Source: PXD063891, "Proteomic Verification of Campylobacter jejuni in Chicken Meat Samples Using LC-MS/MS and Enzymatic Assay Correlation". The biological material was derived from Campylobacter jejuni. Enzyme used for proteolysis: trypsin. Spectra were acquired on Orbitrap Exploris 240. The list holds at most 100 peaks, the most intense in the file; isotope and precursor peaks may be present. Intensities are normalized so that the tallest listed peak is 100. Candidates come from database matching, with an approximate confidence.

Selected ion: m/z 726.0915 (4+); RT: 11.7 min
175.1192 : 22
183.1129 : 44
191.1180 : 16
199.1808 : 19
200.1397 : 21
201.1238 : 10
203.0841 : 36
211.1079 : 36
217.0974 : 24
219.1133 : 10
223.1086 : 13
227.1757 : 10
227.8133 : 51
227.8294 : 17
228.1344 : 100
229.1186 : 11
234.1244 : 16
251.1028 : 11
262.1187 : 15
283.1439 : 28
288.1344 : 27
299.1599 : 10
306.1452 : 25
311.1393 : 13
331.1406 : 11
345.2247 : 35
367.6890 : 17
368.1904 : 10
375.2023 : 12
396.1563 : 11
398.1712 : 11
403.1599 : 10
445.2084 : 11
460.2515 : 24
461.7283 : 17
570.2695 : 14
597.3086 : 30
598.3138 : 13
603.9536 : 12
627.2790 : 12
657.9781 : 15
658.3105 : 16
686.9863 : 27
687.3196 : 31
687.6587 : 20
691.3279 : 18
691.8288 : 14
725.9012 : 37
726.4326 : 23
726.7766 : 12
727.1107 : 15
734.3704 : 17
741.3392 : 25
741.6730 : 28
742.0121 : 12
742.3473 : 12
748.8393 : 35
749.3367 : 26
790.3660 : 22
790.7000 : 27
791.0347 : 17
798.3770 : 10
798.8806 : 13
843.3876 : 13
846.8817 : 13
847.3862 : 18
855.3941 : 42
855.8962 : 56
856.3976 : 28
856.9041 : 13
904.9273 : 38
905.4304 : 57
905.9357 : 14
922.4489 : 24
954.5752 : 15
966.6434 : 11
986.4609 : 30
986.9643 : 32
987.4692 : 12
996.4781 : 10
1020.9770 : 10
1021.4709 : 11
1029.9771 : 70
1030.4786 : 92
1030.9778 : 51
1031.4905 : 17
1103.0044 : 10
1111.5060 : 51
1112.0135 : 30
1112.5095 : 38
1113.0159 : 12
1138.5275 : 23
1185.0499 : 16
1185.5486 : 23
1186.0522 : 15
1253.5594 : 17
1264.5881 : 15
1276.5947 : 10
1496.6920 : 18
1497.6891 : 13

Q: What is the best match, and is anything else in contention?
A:
#1 LNFSAFYSYVNVDKDTDSTHHDAVR - 99%

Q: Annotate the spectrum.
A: 175.1192 y1, 191.1180 int. AF-CO, 200.1397 a2, 211.1079 b2-NH3, 219.1133 int. AF, 223.1086 int. YS-CO, 228.1344 b2, 234.1244 int. NF-CO, 251.1028 int. YS, 262.1187 int. NF, 283.1439 int. FY-CO, 288.1344 int. FSA-H2O, 299.1599 y5++, 306.1452 int. FSA, 311.1393 int. FY, 345.2247 y3, 367.6890 y6++, 368.1904 y6++ iso1, 375.2023 b3, 398.1712 int. FYS, 445.2084 b4-NH3, 460.2515 y4, 461.7283 y8++, 597.3086 y5, 598.3138 y5 iso1, 627.2790 y11++, 657.9781 y17+++, 658.3105 y17+++ iso1, 686.9863 y18+++, 687.3196 y18+++ iso1, 687.6587 y18+++ iso2, 691.3279 y12++, 691.8288 y12++ iso1, 734.3704 y6, 741.3392 y19+++, 741.6730 y19+++ iso1, 742.0121 y19+++ iso2, 742.3473 y19+++ iso3, 748.8393 y13++, 749.3367 y13++ iso1, 790.3660 y20+++, 790.7000 y20+++ iso1, 791.0347 y20+++ iso2, 798.3770 y14++, 798.8806 y14++ iso1, 846.8817 y15-NH3++, 847.3862 y15-NH3++ iso1, 855.3941 y15++, 855.8962 y15++ iso1, 856.3976 y15++ iso2, 856.9041 y15++ iso3, 904.9273 y16++, 905.4304 y8-NH3, 922.4489 y8, 986.4609 y17++, 986.9643 y17++ iso1, 987.4692 y17++ iso2, 1020.9770 y18-H2O++, 1021.4709 y18-H2O++ iso1, 1029.9771 y18++, 1030.4786 y18++ iso1, 1030.9778 y18++ iso2, 1103.0044 y19-NH3++, 1111.5060 y19++, 1112.0135 y19++ iso1, 1112.5095 y19++ iso2, 1113.0159 y19++ iso3, 1138.5275 y10, 1185.0499 y20++, 1185.5486 y20++ iso1, 1186.0522 y20++ iso2, 1253.5594 y11, 1496.6920 y13, 1497.6891 y13 iso1

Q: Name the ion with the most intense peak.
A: The ion b2 accounts for m/z 228.1344: the first 2 residues (LN), charge 1+.

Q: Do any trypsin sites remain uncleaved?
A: Yes, 1; the enzyme did not cut after K14.